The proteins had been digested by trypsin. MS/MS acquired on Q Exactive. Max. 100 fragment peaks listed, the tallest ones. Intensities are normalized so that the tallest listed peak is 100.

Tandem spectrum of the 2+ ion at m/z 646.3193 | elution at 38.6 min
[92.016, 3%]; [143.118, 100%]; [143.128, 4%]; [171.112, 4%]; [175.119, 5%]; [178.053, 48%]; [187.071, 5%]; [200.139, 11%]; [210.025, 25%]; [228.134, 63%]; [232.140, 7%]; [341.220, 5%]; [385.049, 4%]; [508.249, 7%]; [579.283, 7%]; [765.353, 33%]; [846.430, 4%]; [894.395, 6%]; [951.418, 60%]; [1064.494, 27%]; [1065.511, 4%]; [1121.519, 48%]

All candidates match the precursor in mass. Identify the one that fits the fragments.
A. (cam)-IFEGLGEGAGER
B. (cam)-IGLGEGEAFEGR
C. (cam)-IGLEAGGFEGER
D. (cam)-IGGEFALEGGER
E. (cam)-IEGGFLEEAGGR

Best fit: B
The b and y ions that match come to 3 for A, 12 for B, 7 for C, 5 for D and 4 for E.

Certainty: 85%
Marked peaks:
143.118 a1
171.112 b1
175.119 y1
187.071 internal-GE
200.139 a2
228.134 b2
232.140 y2
341.220 b3
508.249 y4
579.283 y5
765.353 y7
894.395 y8
951.418 y9
1064.494 y10
1121.519 y11